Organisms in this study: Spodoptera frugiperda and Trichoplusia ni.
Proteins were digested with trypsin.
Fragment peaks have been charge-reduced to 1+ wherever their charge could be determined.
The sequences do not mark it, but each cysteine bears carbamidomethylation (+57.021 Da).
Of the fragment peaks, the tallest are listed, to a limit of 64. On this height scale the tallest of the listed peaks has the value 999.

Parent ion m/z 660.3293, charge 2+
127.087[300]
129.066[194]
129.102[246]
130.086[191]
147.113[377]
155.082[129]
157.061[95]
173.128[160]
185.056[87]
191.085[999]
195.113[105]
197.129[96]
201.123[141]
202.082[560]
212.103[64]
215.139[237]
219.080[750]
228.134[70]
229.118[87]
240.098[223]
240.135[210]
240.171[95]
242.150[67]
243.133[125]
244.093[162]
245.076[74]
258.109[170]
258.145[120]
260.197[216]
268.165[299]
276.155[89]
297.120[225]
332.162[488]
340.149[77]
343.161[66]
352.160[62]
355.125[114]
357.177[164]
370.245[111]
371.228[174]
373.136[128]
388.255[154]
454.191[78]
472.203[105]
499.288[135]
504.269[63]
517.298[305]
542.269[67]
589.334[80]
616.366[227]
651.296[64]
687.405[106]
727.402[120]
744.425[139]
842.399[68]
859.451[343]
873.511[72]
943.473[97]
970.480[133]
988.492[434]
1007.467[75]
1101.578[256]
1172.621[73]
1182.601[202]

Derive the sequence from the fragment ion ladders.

The precursor at m/z 660.3293 with charge 2+ has a neutral mass of 1318.644 Da.

The y series is read from the C-terminus and starts from water plus a proton (19.018):
y1 147.113: +128.095 = K
y2 260.197: +113.084 = L/I
y3 388.255: +128.058 = Q
y4 517.298: +129.043 = E
y5 616.366: +99.068 = V
y6 744.425: +128.059 = Q
y7 859.451: +115.026 = D
y8 988.492: +129.041 = E
y9 1101.578: +113.086 = L/I
y10 1172.621: +71.043 = A
Remaining mass between the last y ion and MH+: 147.03 = M(+15.99)

Start at 1.007 (a proton) and follow the b series from the N-terminus:
b2 219.080: +218.073 = a gap that may be A + M(+15.99), or M + S (this step gives no order)
b3 332.162: +113.082 = L/I

The peptide that matches is M(ox)ALEDQVEQLK, with a calculated mass of 1318.644 Da. The ladders do not distinguish L from I.

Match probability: 99%
Assigned peaks: a2 = 191.085, b2 = 219.080, b3 = 332.162, y8 = 988.492, y1 = 147.113, y7 = 859.451, y4 = 517.298, b3-CH4SO = 268.165, y9 = 1101.578, y1-H2O = 129.102, internal LE-CO = 215.139, y5 = 616.366, internal EQ-H2O = 240.098, y2 = 260.197, y1-NH3 = 130.086, y3-NH3 = 371.228, internal EQ = 258.109, internal QVE = 357.177, internal DQ = 244.093, y3 = 388.255, internal VE-CO = 201.123, y6 = 744.425, y4-H2O = 499.288, y8-H2O = 970.480, b2-CH4SO = 155.082, internal EDQ = 373.136, internal LE = 243.133, y6-NH3 = 727.402, internal EDQ-H2O = 355.125, y3-H2O = 370.245, internal EDQV = 472.203, internal VE = 229.118, internal ED = 245.076, y10 = 1172.621, internal QV = 228.134, internal QL = 242.150, internal DQV = 343.161